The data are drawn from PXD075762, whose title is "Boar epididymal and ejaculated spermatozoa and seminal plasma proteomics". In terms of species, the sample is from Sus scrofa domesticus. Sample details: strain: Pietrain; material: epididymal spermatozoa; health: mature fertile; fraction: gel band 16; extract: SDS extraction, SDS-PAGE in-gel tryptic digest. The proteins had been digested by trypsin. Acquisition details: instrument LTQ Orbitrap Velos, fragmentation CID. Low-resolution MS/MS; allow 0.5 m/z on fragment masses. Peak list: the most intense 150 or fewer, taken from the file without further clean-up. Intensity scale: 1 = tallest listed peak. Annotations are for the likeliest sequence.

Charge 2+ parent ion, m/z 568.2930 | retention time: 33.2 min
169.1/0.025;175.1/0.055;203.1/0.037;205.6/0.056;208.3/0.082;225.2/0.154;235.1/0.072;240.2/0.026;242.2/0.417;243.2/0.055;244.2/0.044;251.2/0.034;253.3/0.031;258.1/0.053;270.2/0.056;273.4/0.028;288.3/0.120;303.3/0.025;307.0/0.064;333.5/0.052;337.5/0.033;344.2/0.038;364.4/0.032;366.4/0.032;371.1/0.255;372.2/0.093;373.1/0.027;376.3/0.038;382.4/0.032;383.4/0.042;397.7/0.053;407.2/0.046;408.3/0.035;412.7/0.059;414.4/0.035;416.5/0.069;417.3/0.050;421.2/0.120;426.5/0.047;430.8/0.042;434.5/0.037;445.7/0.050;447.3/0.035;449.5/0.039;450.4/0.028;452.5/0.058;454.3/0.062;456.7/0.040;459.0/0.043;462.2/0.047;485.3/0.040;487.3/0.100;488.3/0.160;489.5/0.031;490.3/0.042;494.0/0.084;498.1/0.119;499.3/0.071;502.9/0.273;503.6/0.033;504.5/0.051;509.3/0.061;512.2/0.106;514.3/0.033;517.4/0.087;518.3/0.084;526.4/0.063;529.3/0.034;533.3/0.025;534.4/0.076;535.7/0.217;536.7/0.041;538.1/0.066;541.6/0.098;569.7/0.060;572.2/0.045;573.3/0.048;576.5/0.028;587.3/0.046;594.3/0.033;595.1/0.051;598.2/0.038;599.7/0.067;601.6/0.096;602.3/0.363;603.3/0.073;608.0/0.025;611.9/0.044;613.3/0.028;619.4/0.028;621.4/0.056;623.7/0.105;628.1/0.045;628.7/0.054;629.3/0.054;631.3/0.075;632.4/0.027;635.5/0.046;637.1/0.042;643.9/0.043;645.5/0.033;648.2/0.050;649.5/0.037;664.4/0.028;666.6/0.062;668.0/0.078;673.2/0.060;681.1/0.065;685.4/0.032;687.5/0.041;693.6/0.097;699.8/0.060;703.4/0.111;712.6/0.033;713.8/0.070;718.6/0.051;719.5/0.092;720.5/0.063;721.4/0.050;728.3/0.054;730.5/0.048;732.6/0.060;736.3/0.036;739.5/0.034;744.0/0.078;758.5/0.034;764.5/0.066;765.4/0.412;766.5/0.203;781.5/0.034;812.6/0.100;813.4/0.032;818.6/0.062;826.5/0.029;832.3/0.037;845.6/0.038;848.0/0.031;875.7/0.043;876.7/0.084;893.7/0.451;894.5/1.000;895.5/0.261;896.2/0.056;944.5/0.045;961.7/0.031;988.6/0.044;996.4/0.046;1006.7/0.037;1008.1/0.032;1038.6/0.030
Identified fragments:
y1 +R: 175.1
y2 +L: 288.3
y4 +AQ[Deamidated]: 488.3
y5 +N: 602.3
y6 +Y: 765.4
y7 +E: 894.5
b2 +LQ: 242.2
b3 +E: 371.1
b4 +Y: 534.4
b6 +NA: 719.5
y8-H2O++: 502.9
b2-NH3: 225.2
b5-NH3: 631.3
b8-NH3: 944.5
b3 M+1: 372.2
y4 M+1: 489.5
y5 M+1: 603.3
b5-NH3 M+1: 632.4
y6 M+1: 766.5
y7 M+1: 895.5
Top hit: LQEYNAQ[Deamidated]LR
ID confidence: probable, 85%
Not ruled out: LQEYN[Deamidated]AQLR - outside chance, 5%
Modifications: deamidation on Q7 | Chemical formula: C49H78N14O17 | Calculated mass: 1134.5669 Da | Precursor error: +4.0 ppm | Intensity explained: 37% | Bond coverage: 7 of 8 | Precursor neutral mass: 1134.571 Da